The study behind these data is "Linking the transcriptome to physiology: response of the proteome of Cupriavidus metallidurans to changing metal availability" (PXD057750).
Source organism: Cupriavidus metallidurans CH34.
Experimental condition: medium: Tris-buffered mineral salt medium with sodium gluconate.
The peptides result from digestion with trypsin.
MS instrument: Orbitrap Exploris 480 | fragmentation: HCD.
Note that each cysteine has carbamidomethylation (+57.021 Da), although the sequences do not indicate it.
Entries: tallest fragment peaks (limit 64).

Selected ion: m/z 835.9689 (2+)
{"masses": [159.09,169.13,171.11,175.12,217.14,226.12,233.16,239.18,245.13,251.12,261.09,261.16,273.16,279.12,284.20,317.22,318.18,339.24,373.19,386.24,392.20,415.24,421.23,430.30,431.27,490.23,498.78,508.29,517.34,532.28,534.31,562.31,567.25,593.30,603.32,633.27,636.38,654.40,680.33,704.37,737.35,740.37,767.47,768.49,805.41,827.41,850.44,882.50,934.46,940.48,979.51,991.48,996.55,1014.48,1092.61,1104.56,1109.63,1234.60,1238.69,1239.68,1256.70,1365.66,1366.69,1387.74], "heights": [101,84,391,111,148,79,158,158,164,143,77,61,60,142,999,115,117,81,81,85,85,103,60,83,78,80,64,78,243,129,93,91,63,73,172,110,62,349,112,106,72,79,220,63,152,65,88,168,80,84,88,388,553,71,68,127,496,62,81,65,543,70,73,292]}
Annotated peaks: {"b2+": 171.11, "int(LM-CO)": 217.14, "int(FI-CO)": 233.16, "int(LM)": 245.13, "int(MF-CO)": 251.12, "int(FI)": 261.16, "int(MF)": 279.12, "b3+": 284.20, "y3+": 317.22, "int(LMF)": 392.20, "b4+": 415.24, "y4+": 430.30, "int(FIND)": 490.23, "y9++": 498.78, "y5+": 517.34, "a5+": 534.31, "b5+": 562.31, "y6-H2O+": 636.38, "y6+": 654.40, "y7+": 767.47, "y8+": 882.50, "y9-NH3+": 979.51, "y9+": 996.55, "y10-NH3+": 1092.61, "y10+": 1109.63, "y11-H2O+": 1238.69, "y11-NH3+": 1239.68, "y11+": 1256.70, "y12+": 1387.74}
Likeliest peptide: GLLMFINDIHSLGLK, almost certain
Formula: C77H127N19O20S | Precursor error: +0.4 ppm | From protein: ABC-type transporter, periplasmic component (Rmet_3518, Q1LHI6) | Protein positions: 254-268 | Observed mass: 1669.923 Da | Termini: one end was not made by the enzyme | Residues whose order the peaks leave open: G1-L2, G13-K15